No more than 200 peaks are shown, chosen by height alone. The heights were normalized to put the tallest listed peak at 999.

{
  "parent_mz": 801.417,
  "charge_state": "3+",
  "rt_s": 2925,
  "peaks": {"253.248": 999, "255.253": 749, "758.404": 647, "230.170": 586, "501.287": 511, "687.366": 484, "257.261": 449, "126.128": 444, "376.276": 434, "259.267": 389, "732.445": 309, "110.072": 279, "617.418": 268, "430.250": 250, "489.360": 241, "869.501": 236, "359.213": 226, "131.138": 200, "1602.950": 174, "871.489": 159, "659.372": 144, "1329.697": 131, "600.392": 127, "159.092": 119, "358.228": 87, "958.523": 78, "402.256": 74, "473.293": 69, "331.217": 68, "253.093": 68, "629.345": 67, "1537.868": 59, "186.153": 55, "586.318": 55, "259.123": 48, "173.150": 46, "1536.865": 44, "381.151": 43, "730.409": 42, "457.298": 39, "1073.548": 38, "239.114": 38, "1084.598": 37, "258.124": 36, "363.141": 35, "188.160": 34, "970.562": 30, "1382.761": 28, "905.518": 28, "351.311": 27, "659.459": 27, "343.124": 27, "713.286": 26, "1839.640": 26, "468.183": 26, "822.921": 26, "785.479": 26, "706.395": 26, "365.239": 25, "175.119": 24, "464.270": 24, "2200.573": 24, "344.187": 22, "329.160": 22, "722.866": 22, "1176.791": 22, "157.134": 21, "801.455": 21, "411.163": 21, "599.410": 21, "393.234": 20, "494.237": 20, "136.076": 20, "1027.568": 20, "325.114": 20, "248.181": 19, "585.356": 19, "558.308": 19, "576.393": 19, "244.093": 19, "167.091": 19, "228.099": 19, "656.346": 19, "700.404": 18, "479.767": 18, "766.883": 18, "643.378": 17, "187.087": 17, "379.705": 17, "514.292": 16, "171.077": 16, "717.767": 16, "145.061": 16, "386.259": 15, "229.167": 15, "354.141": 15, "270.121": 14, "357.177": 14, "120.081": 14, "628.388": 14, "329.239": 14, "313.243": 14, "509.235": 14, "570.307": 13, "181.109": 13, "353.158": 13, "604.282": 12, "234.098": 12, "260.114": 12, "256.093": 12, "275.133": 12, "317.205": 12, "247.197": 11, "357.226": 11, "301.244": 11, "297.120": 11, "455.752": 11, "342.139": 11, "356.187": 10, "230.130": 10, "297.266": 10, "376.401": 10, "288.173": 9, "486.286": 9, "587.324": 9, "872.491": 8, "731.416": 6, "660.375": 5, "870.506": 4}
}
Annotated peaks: 758.404 is b5+, 230.170 is tag ion, 501.287 is b3+, 687.366 is b4+, 126.128 is reporter ion, 376.276 is y1+, 732.445 is y4+, 110.072 is Imm-H, 617.418 is y3+, 430.250 is b2+, 489.360 is y2+, 869.501 is y5+, 359.213 is b1+, 131.138 is reporter ion, 871.489 is b6+, 659.372 is a4+, 1329.697 is y11+, 600.392 is y3-NH3+, 159.092 is Imm-W, 958.523 is b7+, 402.256 is a2+, 473.293 is a3+, 331.217 is a1+, 253.093 is int. HD, 586.318 is y9++, 381.151 is int. HDQ, 730.409 is a5+, 1073.548 is b8+, 239.114 is int. TH, 1084.598 is y8+, 258.124 is int. AW, 822.921 is y14++, 329.160 is int. AAW, 722.866 is y12++, 411.163 is int. GTHD, 599.410 is y3-H2O+, 494.237 is int. HDQI, 1027.568 is y7+, 244.093 is int. DQ, 656.346 is y11-H2O++, 514.292 is y7++, 145.061 is int. SG, 354.141 is int. THD, 357.177 is int. DQI, 353.158 is int. GGTH, 230.130 is int. AW-CO, 872.491 is b6+ isotope, 731.416 is a5+ isotope, 660.375 is a4+ isotope, 870.506 is y5+ isotope
Best candidate: [+229.1629]-EAAWALSN[+0.9840]GTSGGTHDQIK[+229.1629] [secure]
Mods: a TMT 6/10/11-plex tag on the N-terminus, deamidation on N8 and a TMT 6/10/11-plex tag on K19
Formula: C98[13C]8H166N26[15N]2O35
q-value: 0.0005
Protein: Importin subunit alpha (KIW84_014366, A0A9D5BN01)
Position in protein: 388-406
Protein's organism: Pisum sativum
Stretches of unproven order: G9-T10, G13-T14

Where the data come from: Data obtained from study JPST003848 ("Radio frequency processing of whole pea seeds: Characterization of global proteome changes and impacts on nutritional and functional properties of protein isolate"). The origin of the sample is Lathyrus oleraceus subsp. oleraceus. The sample: material: seed protein isolate. The digesting enzyme was trypsin. Instrument: Q Exactive.